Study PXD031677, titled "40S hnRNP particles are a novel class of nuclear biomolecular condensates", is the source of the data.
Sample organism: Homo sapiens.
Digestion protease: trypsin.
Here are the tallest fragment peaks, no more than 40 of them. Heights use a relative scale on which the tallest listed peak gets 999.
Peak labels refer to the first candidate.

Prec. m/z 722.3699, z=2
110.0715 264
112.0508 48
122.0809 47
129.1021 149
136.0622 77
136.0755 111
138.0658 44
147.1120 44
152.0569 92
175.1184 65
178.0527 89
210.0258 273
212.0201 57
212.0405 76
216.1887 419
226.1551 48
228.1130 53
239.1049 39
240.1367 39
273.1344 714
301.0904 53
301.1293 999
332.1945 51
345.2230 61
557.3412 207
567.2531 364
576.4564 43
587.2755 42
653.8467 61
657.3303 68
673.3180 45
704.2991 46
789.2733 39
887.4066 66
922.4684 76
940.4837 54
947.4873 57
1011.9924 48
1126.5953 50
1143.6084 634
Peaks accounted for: 147.11 [y1 +K] | 332.19 [y3 +QG] | 557.34 [y5 +PK] | 947.49 [y8 +FEN] | 1143.61 [y10 +PV] | 653.85 [y11^2 +Y] | 301.13 [b2 +HY] | 887.41 [b7] | 129.10 [y1-H2O] | 1126.60 [y10-NH3] | 273.13 [a2] | 226.16 [internal PK] | 110.07 [imm H] | 136.08 [imm Y]
Possible peptides:
- HYPVFENPKQGK (99%)
Molecular formula: C67H98N18O18
Calculated mass: 1442.7306 Da
Precursor mass error: -3.7 ppm
Explained intensity: 59%
Backbone bonds with an ion: 6 of 11
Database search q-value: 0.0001
Protein's organism: Homo sapiens
Observed mass: 1442.725 Da
Order not shown by the fragments: P3-V4, F5-N7, P8-K9, Q10-G11